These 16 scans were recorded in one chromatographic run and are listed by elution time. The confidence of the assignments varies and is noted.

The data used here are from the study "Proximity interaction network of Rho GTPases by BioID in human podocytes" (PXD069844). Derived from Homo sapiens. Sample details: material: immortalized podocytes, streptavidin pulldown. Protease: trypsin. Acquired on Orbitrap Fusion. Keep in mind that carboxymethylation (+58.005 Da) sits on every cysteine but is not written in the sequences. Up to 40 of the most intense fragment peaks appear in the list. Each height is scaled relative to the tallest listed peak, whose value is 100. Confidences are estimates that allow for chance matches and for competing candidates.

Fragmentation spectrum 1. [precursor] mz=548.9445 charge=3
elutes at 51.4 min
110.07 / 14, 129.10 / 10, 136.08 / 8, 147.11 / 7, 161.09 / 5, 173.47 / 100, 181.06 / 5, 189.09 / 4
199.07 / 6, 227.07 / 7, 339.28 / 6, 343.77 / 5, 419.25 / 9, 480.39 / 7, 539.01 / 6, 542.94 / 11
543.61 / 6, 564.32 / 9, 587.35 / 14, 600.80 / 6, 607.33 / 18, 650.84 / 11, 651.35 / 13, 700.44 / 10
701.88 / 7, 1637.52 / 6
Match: QDTSSSTTHLAQQLK - probable, 90%
Peak assignments: H immonium 110.07, y1-H2O 129.10, y1 147.11, b2-NH3 227.07, y7²⁺ 419.25, p-H2O³⁺ 542.94, y5 587.35, y11²⁺ 607.33, y12²⁺ 650.84, y6 700.44

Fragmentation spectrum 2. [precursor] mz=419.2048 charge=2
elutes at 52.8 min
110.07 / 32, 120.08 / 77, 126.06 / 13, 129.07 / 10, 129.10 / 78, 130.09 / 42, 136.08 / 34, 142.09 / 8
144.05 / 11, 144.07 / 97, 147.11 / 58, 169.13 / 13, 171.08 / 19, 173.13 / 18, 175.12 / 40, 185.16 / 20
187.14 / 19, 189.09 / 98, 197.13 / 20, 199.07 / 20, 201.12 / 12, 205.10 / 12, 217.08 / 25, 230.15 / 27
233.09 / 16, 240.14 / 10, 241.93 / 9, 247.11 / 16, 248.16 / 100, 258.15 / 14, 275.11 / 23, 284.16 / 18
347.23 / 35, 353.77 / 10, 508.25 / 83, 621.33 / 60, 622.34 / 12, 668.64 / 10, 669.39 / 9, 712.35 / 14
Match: DTLCVTK - secure, 98%
Peak assignments: y1-H2O 129.10, y1-NH3 130.09, y1 147.11, int VT-CO 173.13, a2 189.09, b2-H2O 199.07, int VT 201.12, b2 217.08, y2-H2O 230.15, int LC-CO 247.11, y2 248.16, int LC 275.11, y3 347.23, y4 508.25, y5 621.33

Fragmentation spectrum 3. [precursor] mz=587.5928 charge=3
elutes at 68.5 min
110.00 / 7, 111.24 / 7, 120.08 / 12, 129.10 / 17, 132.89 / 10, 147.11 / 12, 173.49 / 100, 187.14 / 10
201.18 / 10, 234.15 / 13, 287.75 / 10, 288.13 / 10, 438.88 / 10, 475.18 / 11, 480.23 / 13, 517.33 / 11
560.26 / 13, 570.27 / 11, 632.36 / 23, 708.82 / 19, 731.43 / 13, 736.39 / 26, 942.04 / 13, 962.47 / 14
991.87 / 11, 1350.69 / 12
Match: TEPHDSDCSVDLGISK - probable, 90%
Peak assignments: y1-H2O 129.10, y1 147.11, y2 234.15, y5 517.33, y6 632.36, y7 731.43

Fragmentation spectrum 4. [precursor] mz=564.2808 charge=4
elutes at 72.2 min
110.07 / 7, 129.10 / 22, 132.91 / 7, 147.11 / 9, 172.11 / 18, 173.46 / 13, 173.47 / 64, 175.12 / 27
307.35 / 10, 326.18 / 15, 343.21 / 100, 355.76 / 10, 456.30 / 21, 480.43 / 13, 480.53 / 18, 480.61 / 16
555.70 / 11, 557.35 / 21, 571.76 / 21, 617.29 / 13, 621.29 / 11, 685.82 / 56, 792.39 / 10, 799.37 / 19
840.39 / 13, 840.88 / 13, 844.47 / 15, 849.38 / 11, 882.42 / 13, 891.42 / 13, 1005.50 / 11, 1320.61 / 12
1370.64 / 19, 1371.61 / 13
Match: KGVSTLCEEHVEPETTLPAR - probable, 90%
Peak assignments: H immonium 110.07, y3²⁺ 172.11, y1 175.12, y3-NH3 326.18, y3 343.21, y4 456.30, y5 557.35, b10²⁺ 571.76, b11²⁺ 621.29, b12²⁺ 685.82, b15-H2O²⁺ 840.39, b15-NH3²⁺ 840.88, b15²⁺ 849.38, y15-H2O²⁺ 882.42, y15²⁺ 891.42, b12 1370.64

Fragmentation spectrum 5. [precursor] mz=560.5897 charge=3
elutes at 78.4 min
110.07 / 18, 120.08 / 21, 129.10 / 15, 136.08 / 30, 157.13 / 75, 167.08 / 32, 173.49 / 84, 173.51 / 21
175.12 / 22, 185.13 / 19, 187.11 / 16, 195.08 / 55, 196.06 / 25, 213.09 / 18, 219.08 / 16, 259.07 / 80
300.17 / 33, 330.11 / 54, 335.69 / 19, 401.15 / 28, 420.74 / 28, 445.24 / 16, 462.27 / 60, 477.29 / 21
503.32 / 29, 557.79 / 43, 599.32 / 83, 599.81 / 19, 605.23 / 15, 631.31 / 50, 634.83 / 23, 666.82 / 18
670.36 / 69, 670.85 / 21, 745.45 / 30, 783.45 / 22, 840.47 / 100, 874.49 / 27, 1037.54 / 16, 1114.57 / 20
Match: EM(ox)AAM(ox)CLGLAHSLSR - secure, 99%
Peak assignments: H immonium 110.07, int LA-CO 157.13, y1 175.12, int LA 185.13, b2-CH4SO 213.09, int M(ox)A 219.08, b2-H2O 259.07, y5²⁺ 300.17, b3-H2O 330.11, y6²⁺ 335.69, b4-H2O 401.15, y8²⁺ 420.74, y4-NH3 445.24, y4 462.27, y9²⁺ 477.29, y10²⁺ 557.79, y5 599.32, y11²⁺ 631.31, y12²⁺ 666.82, y6 670.36, y7 783.45, y8 840.47, y10 1114.57

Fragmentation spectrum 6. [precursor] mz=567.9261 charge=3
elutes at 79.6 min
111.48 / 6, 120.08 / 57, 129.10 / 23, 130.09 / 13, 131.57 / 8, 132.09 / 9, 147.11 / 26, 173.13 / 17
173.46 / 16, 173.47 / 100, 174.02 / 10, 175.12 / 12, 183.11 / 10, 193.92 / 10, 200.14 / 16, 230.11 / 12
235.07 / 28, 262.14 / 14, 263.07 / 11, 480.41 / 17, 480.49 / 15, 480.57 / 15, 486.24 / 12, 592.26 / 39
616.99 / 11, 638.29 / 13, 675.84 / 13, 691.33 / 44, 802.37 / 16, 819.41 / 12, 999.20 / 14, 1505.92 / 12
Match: TCTTVAFTQVNSEDK - probable, 90%
Peak assignments: F immonium 120.08, y1-H2O 129.10, y1-NH3 130.09, y1 147.11, a2 235.07, y2 262.14, b2 263.07, y5 592.26, y6 691.33, y7-NH3 802.37

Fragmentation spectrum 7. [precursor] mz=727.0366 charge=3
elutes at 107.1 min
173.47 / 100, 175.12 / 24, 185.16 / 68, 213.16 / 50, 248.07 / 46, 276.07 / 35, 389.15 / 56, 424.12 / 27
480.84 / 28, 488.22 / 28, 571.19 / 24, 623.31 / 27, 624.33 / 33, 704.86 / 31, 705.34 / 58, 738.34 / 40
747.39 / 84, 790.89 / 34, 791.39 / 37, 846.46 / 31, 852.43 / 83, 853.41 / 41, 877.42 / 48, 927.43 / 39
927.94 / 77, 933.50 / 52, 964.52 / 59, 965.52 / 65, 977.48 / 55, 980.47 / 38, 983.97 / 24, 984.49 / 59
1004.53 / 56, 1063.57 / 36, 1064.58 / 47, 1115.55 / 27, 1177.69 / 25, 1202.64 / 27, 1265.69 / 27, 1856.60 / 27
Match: GKLGVCFDVPTASVTEIQEK - probable, 90%
Peak assignments: y6 747.39, y7 846.46, y8 933.50, b9 977.48, y9 1004.53, y11 1202.64

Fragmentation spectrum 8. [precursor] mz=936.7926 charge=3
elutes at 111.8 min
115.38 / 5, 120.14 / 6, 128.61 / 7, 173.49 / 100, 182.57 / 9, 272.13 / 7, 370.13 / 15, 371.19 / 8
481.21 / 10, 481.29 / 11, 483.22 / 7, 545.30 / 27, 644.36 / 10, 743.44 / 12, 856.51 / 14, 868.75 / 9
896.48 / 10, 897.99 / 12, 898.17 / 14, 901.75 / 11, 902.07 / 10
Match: AEAVESAQAGDKCDFTGTLIVVPDVSK - uncertain, 60%
Peak assignments: b3 272.13, b4 371.19, y5 545.30, y6 644.36, y7 743.44, y8 856.51

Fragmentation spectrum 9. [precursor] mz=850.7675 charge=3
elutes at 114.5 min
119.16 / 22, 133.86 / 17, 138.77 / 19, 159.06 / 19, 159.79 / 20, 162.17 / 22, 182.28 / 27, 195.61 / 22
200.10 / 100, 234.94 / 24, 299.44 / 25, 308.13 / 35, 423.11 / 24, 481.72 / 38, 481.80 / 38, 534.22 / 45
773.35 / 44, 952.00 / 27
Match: AQVPGSSPGLLSLSLNQQPAAPECK - uncertain, 60%
Peak assignments: b2 200.10, y2 308.13, y4 534.22, y7 773.35

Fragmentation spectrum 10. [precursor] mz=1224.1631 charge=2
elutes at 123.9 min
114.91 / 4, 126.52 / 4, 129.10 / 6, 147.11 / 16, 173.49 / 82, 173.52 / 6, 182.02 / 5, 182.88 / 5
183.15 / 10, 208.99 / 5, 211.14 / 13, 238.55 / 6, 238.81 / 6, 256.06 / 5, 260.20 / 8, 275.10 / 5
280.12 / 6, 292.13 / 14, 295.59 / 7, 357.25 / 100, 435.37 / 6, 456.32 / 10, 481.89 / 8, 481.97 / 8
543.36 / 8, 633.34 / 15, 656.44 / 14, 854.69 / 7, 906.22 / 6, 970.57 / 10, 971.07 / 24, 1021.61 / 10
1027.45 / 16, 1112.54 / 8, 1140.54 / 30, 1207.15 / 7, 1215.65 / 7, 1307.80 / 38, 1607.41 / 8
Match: YQDTPGVEHIPVVQIDLSVPLK - probable, 90%
Peak assignments: y1-H2O 129.10, y1 147.11, int IP-CO 183.15, int IP 211.14, y2 260.20, b2-NH3 275.10, b2 292.13, y3 357.25, y4 456.32, int PGVEHI 633.34, y6 656.44, y18²⁺ 970.57, b9 1027.45, a10 1112.54, b10 1140.54, p-NH3²⁺ 1215.65, y12 1307.80

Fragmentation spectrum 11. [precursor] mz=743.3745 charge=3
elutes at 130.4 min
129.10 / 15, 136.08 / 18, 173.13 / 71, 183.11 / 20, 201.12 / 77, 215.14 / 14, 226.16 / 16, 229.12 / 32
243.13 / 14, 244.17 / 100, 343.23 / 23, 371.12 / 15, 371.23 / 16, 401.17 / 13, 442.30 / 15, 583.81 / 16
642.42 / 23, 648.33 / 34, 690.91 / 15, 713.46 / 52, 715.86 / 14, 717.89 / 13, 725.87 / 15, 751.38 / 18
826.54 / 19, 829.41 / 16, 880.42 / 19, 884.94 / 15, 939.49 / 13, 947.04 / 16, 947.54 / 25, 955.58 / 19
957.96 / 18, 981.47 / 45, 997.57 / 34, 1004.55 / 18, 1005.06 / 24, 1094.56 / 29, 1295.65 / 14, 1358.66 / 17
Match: SLLEQDLATYITECSSLKR - probable, 90%
Peak assignments: Y immonium 136.08, a2 173.13, b2-H2O 183.11, b2 201.12, y6 751.38, y14²⁺ 829.41, y7 880.42, y15-NH3²⁺ 884.94, y16²⁺ 957.96, y8 981.47, y9 1094.56, y11 1358.66

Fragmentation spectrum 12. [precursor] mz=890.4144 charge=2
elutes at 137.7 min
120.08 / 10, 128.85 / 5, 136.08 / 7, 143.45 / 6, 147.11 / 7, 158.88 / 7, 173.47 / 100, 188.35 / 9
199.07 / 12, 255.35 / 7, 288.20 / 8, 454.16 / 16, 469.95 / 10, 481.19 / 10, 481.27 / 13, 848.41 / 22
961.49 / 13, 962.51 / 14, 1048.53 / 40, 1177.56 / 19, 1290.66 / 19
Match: ESEGSLESICNWVLR - probable, 90%
Peak assignments: b2-H2O 199.07, y2 288.20, y6 848.41, y7 961.49, y8 1048.53, y9 1177.56, y10 1290.66

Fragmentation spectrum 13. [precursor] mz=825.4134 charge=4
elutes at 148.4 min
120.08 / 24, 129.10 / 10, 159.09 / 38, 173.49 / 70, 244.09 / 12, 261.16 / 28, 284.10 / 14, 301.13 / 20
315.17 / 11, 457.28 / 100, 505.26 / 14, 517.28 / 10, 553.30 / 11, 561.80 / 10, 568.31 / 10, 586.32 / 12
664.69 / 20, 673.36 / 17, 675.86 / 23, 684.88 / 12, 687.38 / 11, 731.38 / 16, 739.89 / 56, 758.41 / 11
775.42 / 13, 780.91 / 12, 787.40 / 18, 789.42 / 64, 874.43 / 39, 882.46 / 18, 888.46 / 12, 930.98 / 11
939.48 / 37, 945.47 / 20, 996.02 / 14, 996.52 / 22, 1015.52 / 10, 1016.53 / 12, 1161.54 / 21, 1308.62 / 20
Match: NSLKVHNESILDQVWNIFSEASNSEPVNK - secure, 99%
Peak assignments: F immonium 120.08, y1-H2O 129.10, W immonium 159.09, int NE 244.09, y2 261.16, int WN 301.13, b3 315.17, y4 457.28, b9²⁺ 505.26, b10²⁺ 561.80, y5-H2O 568.31, y5 586.32, y6 673.36, b12²⁺ 675.86, b13-NH3²⁺ 731.38, b13²⁺ 739.89, b7-H2O 775.42, b14-NH3²⁺ 780.91, y7 787.40, b14²⁺ 789.42, y8 874.43, b15²⁺ 882.46, b16-NH3²⁺ 930.98, b16²⁺ 939.48, y9 945.47, b17²⁺ 996.02, b17²⁺ isotope 996.52, y11 1161.54, y12 1308.62

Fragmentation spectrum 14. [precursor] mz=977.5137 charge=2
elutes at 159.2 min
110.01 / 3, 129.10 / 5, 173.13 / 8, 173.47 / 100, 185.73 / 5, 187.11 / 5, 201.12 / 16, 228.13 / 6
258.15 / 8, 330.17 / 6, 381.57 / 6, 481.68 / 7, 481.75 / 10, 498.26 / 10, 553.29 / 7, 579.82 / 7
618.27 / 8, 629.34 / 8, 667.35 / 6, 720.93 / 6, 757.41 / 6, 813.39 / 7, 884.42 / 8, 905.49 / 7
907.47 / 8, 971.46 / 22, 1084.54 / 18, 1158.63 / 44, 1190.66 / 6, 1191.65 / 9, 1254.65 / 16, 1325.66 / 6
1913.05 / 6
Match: SIVSELAGLLSAM(ox)EYVQK - probable, 90%
Peak assignments: y1-H2O 129.10, a2 173.13, b2 201.12, y2-NH3 258.15, b5-H2O 498.26, b6 629.34, b8 757.41, y6 813.39, y7 884.42, y8 971.46, y9 1084.54, y11 1254.65, y12 1325.66

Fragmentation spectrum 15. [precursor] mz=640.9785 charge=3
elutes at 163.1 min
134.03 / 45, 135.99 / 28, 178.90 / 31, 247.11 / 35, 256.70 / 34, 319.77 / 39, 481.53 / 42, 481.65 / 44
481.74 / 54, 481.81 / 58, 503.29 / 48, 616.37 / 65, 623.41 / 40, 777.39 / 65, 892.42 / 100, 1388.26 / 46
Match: WLNDLLCLDCLNITR - probable, 90%
Peak assignments: y4 503.29, y5 616.37, y6 777.39, y7 892.42

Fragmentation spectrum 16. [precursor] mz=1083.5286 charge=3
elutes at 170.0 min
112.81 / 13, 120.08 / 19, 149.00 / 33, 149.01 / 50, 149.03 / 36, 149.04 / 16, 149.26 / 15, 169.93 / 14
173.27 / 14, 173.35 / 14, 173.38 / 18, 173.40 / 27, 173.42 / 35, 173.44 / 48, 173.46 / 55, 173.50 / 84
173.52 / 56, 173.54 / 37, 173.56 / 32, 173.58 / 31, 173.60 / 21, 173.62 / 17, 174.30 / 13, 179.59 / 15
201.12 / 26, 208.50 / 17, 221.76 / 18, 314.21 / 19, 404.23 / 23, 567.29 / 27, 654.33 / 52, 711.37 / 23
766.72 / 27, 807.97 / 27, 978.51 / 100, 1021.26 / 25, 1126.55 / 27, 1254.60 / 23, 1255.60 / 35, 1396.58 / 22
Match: SLINSNVGFVTM(ox)ILQCSIEM(ox)PNISYAWK - probable, 90%
Peak assignments: F immonium 120.08, b2 201.12, b3 314.21, y3 404.23, y4 567.29, y5 654.33, b7-NH3 711.37, y8 978.51, y10 1254.60, y10 isotope 1255.60